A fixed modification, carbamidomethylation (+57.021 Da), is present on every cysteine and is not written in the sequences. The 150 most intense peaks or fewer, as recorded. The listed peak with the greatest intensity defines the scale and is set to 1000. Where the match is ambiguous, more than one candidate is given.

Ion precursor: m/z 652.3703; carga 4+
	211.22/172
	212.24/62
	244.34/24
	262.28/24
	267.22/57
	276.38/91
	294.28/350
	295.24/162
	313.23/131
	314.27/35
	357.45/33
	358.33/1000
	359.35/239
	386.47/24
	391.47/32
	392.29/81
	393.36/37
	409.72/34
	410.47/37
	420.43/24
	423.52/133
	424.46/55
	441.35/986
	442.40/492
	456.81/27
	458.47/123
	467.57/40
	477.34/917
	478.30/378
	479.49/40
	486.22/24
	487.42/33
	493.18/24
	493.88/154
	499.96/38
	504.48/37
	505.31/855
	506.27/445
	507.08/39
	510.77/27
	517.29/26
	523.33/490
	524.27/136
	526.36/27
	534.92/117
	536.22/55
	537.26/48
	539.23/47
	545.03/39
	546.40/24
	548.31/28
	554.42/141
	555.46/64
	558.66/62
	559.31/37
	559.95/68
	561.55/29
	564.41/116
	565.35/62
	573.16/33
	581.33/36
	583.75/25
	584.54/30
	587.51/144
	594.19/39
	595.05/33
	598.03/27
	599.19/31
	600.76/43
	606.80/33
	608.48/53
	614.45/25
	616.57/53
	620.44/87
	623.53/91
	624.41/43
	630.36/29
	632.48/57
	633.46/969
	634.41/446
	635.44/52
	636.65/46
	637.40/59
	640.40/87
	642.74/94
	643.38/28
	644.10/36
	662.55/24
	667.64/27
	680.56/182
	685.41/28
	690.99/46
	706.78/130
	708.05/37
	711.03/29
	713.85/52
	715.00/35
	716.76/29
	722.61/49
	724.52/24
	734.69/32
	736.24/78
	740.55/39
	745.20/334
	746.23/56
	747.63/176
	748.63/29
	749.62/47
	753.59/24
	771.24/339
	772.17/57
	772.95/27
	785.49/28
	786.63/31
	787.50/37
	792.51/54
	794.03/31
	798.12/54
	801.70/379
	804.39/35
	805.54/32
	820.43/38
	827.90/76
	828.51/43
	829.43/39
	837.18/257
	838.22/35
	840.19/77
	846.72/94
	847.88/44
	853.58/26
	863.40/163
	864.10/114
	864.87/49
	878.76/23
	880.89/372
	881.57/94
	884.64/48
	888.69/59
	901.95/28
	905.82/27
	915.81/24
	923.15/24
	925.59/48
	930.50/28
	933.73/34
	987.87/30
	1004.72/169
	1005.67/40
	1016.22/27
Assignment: VPLLLPNVSALESQIEM[Oxidation]GN[Deamidated]IVKPK
Probability: 0.30
Competing matches: VPLLLPNVSALESQIEM[Oxidation]GNIVKPK selected as M+1 (prob. 0.25); VPLLLPNVSALESQ[Deamidated]IEM[Oxidation]GNIVKPK (prob. 0.20)
Precursor neutral mass: 2605.452 Da
Peak assignments (best match):
- b6+, 633.46
- b6+ M+1, 634.41
- y16++, 880.89
- y13++, 745.20
- b7+, 747.63
- b10+, 1004.72
- b4+, 423.52
- b8+, 846.72
- b8+ M+1, 847.88
- b10+ M+1, 1005.67
- b9+, 933.73
- y5+, 584.54
- b7+ M+1, 748.63

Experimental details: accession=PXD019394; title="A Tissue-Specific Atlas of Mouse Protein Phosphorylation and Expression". The sample was sourced from Mus musculus. Sample conditions: run type: fraction series; material: brain; extract: whole proteome, in-gel tryptic digest; fraction: 4. Peptides were produced with trypsin as the protease. MS2 spectra: CID, acquired on LTQ Orbitrap. Fragment m/z values are accurate only to about 0.5.